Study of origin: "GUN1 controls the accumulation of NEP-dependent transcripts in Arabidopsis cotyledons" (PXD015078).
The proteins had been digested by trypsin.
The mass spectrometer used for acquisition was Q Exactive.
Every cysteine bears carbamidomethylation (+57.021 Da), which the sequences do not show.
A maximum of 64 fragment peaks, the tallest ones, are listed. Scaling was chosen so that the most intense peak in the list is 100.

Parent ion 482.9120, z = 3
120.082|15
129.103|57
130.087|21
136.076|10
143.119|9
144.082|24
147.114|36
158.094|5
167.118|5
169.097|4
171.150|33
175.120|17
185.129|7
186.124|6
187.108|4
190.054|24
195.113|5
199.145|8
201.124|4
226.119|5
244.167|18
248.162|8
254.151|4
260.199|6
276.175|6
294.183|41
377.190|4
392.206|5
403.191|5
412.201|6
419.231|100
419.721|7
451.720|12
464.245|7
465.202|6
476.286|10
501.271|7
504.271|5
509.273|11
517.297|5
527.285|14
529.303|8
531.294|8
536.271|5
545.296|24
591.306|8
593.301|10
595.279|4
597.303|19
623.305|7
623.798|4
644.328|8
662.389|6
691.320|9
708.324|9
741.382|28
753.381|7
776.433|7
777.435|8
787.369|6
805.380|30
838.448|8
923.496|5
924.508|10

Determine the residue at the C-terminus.
K = lysine.

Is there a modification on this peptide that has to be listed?
Yes. The peptide carries the following: oxidation on M10.

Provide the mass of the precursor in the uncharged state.
1445.714 Da, calculated as (m/z − 1.00728) × 3.

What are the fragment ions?
147.114 [y1], 260.199 [y2], 536.271 [y4], 593.301 [y5], 708.324 [y6], 805.380 [y7], 403.191 [y7++], 451.720 [y8++], 545.296 [b5], 129.103 [y1-H2O], 130.087 [y1-NH3], 529.303 [y5-CH4SO], 644.328 [y6-CH4SO], 741.382 [y7-CH4SO], 787.369 [y7-H2O], 419.721 [y8-CH4SO++], 527.285 [b5-H2O], 517.297 [a5]

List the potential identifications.
KVESTPPDGM[Oxidation]ELK [0.99]

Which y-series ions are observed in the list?
y1, y2, y4, y5, y6, y7 and y8.

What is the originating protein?
Protein SGT1 homolog B (SGT1B, Q9SUT5), residues 342 to 354.